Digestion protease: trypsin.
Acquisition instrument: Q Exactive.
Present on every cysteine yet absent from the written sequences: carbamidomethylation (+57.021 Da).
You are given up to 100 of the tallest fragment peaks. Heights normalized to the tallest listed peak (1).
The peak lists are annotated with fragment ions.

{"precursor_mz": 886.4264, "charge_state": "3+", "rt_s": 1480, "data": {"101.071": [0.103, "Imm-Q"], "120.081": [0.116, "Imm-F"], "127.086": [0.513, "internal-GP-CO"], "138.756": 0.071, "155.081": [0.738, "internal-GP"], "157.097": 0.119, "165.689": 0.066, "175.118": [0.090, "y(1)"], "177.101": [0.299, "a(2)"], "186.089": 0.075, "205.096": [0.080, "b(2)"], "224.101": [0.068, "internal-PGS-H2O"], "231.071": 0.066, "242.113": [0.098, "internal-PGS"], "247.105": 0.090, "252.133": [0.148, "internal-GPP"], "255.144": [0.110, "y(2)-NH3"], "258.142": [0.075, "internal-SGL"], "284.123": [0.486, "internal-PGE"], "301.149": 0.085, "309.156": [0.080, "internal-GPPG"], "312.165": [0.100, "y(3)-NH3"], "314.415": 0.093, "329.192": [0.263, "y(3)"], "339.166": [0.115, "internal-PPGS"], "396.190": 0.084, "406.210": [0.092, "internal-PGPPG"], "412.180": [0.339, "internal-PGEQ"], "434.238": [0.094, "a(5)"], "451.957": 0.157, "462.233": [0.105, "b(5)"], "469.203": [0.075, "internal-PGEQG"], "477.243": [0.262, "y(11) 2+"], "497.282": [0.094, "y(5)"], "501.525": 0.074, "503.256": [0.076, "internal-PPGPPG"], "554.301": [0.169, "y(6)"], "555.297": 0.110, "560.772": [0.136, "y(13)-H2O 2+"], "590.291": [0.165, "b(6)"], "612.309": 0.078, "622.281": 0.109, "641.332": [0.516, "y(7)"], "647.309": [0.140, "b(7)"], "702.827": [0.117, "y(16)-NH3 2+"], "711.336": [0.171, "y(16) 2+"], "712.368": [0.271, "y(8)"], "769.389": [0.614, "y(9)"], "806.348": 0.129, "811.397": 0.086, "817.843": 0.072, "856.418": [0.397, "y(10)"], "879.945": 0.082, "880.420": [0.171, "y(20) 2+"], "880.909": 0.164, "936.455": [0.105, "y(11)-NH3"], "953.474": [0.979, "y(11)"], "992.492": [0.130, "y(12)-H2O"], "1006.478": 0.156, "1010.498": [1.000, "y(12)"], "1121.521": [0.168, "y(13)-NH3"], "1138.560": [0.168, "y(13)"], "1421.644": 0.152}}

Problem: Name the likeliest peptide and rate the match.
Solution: GFSGLQGPPGPPGSPGEQGPSGASGPAGPR
Confidence in the match: high